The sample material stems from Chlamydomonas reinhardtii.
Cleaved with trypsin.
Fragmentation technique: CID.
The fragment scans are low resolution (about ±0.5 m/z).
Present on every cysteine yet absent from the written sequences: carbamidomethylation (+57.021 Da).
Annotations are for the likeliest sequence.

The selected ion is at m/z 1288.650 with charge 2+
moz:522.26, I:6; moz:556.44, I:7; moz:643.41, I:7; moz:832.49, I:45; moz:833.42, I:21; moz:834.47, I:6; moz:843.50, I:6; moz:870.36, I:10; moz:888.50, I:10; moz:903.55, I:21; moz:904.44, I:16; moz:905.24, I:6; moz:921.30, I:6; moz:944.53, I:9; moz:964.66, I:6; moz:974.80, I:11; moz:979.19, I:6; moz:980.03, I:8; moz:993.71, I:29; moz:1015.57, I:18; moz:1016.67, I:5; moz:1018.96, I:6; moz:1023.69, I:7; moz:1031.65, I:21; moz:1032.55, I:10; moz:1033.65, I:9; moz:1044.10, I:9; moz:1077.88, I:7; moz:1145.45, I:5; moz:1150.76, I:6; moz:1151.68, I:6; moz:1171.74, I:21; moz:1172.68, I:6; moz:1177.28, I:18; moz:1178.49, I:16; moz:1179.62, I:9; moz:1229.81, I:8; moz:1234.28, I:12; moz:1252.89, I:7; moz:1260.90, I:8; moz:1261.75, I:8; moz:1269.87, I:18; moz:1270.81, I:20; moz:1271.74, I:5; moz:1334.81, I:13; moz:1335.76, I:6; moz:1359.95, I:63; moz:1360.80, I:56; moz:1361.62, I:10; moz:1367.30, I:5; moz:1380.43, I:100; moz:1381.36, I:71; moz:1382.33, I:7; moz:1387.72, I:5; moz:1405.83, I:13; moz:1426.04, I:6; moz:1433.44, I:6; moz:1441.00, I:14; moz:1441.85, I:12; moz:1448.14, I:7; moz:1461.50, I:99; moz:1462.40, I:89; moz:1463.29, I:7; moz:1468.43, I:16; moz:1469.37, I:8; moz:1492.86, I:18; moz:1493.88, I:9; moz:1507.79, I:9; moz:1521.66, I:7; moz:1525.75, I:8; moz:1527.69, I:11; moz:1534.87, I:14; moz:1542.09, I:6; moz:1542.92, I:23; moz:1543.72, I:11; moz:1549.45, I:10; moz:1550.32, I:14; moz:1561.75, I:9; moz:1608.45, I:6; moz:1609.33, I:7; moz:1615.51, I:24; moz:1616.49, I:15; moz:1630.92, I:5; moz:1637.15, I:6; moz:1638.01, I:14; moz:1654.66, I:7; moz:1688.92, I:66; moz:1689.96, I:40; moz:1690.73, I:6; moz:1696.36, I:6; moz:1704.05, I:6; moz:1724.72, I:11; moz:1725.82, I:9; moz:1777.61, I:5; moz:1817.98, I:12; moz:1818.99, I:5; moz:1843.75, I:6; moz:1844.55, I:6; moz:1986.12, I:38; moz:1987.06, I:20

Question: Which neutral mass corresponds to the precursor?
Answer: Result 2575.285 Da; calc: (m/z − 1.00728) × 2.

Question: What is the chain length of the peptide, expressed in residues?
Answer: 26 amino acid residues.

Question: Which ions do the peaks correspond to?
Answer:
y5	556.44
y6	643.41
y8	843.50
y9	944.53
y10	1015.57
y12	1171.74
y13	1334.81
y15	1492.86
y17	1688.92
y18	1817.98
y20	1986.12
y20++	993.71
y21++	1044.10
b9	888.50
b16	1561.75
b9-H2O	870.36
y14 or b14	1405.83
y10 13C	1016.67
y12 13C	1172.68
y13 13C	1335.76
y15 13C	1493.88
y17 13C	1689.96
y18 13C	1818.99
y20 13C	1987.06

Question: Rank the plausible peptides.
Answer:
1) ATMDATPAEPVSAYGVATSLSPAQLK [99%]

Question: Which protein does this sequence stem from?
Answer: amino-acid N-acetyltransferase (CHLRE_02g144800v5, A8J0U5), residues 345 to 370.

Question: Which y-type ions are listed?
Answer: y5, y6, y8, y9, y10, y12, y13, y15, y17, y18, y20 and y21.